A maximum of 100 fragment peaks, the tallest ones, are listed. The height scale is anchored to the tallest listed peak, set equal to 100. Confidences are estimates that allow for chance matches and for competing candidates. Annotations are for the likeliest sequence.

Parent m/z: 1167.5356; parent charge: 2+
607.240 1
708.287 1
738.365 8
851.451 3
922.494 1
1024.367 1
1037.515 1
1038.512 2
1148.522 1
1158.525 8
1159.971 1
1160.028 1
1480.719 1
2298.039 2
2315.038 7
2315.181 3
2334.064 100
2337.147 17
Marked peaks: b6 607.24 | b7 708.29 | y6 738.37 | y7 851.45 | y8 922.49 | y9 1037.52 | precursor-18^2 1158.53 | precursor 2334.06
Proposed sequence: GM(+15.99)EVSSTFLDDVDALPTTYEK
Posterior probability: 90%
Mods: oxidation on M2
Molecular formula: C101H156N22O39S
Error: -2.3 ppm
Matched intensity: 77%
Bond coverage: 6 of 20
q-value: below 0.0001
Precursor neutral mass: 2333.057 Da
Residues the ladder does not order: G1-S6, F8-V12, P16-K21

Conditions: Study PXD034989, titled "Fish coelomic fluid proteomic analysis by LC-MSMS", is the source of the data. enzyme=trypsin. Mass spectrometer used: timsTOF Pro.